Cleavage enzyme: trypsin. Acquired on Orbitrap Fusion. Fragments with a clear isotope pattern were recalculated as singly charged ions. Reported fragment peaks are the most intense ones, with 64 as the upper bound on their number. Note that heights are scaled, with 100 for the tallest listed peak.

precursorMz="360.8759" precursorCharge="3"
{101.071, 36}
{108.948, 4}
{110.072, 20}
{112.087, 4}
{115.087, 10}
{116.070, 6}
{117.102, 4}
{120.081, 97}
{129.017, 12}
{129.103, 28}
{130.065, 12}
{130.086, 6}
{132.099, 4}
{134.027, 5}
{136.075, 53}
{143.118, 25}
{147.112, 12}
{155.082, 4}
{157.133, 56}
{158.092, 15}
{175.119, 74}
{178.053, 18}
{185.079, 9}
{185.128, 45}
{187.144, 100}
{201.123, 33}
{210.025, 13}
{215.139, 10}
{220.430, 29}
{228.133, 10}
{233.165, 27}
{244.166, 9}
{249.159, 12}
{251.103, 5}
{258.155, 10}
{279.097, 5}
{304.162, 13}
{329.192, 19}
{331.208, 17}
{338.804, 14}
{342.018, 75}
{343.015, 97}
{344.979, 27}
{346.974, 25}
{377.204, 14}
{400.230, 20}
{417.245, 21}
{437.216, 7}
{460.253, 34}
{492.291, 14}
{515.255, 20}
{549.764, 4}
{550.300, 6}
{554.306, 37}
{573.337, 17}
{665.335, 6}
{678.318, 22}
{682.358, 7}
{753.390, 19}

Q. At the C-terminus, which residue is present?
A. R, arginine.

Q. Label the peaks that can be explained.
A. 101.071 [immonium Q]; 110.072 [immonium H]; 112.087 [immonium R-NH3]; 158.092 [y1-NH3]; 175.119 [y1]; 187.144 [a2]; 215.139 [b2]; 304.162 [y2]; 377.204 [y6(2+)]; 417.245 [y3]; 554.306 [y4]; 665.335 [y5-NH3]; 682.358 [y5]

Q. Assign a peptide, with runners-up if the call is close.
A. TLLAQHLER, 99%

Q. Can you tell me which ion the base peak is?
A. m/z 187.144 represents a2, namely the first 2 residues (TL), charge 1+, minus CO.

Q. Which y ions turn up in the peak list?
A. y1, y2, y3, y4, y5 and y6.

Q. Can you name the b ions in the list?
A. b2.

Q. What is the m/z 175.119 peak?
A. At m/z 175.119: y1, corresponding to the last residue (R), charge 1+.